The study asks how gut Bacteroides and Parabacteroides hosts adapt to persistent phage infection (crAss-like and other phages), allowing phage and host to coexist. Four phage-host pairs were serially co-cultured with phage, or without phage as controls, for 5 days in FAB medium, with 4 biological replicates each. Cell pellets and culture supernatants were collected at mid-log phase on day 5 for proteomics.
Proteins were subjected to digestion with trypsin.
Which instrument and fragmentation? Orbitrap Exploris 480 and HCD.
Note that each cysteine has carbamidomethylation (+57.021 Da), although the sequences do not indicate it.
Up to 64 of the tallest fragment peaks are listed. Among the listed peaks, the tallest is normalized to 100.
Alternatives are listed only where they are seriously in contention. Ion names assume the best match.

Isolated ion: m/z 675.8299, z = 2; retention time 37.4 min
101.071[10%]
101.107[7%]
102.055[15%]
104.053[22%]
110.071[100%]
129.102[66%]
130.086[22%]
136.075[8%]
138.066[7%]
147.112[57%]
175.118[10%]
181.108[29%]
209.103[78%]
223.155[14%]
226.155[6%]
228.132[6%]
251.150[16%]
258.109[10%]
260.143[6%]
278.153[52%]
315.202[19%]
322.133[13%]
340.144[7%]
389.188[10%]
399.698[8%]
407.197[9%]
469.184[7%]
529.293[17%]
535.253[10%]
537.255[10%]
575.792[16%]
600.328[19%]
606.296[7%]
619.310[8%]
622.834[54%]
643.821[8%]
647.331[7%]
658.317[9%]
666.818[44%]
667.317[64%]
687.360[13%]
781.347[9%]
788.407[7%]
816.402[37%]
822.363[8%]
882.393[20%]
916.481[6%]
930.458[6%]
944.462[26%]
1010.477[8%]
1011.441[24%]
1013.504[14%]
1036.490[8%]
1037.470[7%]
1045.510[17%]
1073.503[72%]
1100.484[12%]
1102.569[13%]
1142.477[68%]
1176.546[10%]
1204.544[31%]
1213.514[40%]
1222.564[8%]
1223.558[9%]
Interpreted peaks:
147.11	y1
278.15	y2
407.20	y3
535.25	y4
822.36	y7
529.29	b5
600.33	b6
687.36	b7
816.40	b8
944.46	b9
1073.50	b10
537.26	b10(2+)
1204.54	b11
129.10	y1-H2O
130.09	y1-NH3
260.14	y2-H2O
389.19	y3-H2O
1176.55	y11-H2O
399.70	b8-H2O(2+)
788.41	a8
1045.51	a10
666.82	precursor-H2O(2+)
667.32	precursor-NH3(2+)
101.07	Q immonium
101.11	K immonium
102.06	E immonium
104.05	M immonium
Putative peptide: RAMAVASEQEMK
Confidence: firm
Could also be: none
Mods: none; Share of listed intensity explained: 49%; Bonds covered: 7 of 11; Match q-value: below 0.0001; Order not fixed by the main ion series: R1-V5
Probably co-isolated: HAMETSEEFNR, charge 2, m/z 675.79; its peaks: y1 175.12, b2 209.10, b3 340.14, b4 469.18, y6 781.35, y7 882.39, y8 1011.44, y9 1142.48, y10 1213.51